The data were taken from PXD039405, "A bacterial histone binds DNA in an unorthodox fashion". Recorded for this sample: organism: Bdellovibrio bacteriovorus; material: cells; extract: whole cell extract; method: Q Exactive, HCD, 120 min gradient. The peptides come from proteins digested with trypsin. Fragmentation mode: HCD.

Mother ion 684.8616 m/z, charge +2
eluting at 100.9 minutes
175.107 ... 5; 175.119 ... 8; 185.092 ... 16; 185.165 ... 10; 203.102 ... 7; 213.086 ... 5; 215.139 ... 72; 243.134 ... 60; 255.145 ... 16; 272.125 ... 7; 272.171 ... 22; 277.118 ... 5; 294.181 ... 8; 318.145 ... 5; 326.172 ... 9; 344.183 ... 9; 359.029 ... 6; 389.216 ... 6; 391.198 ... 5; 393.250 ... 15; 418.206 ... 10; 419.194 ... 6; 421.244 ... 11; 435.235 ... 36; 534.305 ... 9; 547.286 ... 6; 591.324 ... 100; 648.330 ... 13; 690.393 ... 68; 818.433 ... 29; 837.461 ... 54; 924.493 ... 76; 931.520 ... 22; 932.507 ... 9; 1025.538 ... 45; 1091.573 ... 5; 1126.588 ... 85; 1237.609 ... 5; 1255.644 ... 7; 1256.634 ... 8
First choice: LETTSFVGVYPR
Estimated probability: 0.99
Close rivals: n/a
Modified residues: none
Chemical formula: C63H97N15O19
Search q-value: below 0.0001
Source protein: Uncharacterized protein (B9G79_05660, A0A1Z3N6I4)
Organism: Bdellovibrio bacteriovorus
Precursor neutral mass: 1367.709 Da
Order not shown by the fragments: L1-E2
Identified fragments: 591.324: y5; 1126.588: y10; 924.493: y8; 215.139: a2; 690.393: y6; 243.134: b2; 837.461: y7; 1025.538: y9; 435.235: y3; 272.171: y2; 185.092: internal TT-H2O; 255.145: y2-NH3; 418.206: y3-NH3; 344.183: b3; 326.172: b3-H2O; 534.305: y4; 175.119: y1; 203.102: internal TT; 175.107: internal TT-CO; 391.198: internal SFVG
Likely co-fragmented peptide: EPLVLGITGTGGAGK, charge 2, m/z 685.39; its peaks: 389.216: y5; 547.286: y7; 648.330: y8; 818.433: y10; 931.520: y11